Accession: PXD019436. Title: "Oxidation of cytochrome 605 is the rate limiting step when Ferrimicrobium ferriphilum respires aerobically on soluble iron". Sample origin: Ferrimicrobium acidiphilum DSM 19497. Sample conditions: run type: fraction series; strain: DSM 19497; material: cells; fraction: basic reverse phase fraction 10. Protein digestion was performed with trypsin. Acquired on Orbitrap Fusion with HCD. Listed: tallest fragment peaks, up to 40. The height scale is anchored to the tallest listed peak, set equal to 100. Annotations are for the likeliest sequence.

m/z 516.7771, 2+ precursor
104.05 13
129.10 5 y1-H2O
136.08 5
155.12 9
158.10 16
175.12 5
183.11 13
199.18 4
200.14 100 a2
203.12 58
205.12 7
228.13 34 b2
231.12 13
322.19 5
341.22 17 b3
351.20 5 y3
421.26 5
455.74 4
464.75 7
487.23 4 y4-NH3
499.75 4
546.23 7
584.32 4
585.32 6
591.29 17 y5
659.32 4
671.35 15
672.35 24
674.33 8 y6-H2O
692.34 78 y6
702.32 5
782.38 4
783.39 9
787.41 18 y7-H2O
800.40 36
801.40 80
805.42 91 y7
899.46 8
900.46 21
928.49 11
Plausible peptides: {"NLLTSH[Oxidation]GFK": 0.70}